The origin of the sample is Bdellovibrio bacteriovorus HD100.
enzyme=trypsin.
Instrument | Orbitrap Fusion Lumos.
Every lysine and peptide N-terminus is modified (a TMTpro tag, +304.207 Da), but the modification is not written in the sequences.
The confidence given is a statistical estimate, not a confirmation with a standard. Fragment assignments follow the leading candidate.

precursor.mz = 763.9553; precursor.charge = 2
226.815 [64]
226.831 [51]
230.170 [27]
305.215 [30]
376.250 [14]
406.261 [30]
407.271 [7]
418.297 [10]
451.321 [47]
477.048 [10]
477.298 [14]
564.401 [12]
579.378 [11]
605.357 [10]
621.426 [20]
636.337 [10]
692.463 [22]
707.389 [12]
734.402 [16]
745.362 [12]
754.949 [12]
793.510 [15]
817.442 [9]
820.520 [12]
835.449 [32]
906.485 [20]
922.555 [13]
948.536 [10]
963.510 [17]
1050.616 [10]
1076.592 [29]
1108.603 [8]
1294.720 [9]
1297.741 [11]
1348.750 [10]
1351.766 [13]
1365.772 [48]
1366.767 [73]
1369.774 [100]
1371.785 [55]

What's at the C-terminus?
K, that is, lysine.

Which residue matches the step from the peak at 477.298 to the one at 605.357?
Gap 128.059: glutamine (Q), residue mass 128.059.

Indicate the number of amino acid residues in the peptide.
Peptide length = 9 residues.

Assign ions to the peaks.
451.321 y1, 564.401 y2, 621.426 y3, 692.463 y4, 793.510 y5, 922.555 y6, 1050.616 y7, 406.261 b1, 477.298 b2, 605.357 b3, 734.402 b4, 835.449 b5, 906.485 b6, 963.510 b7, 1076.592 b8, 817.442 b5-H2O, 754.949 precursor-H2O++, 305.215 cleaved tag

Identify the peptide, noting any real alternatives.
TAQETAGLK
Match probability: 99%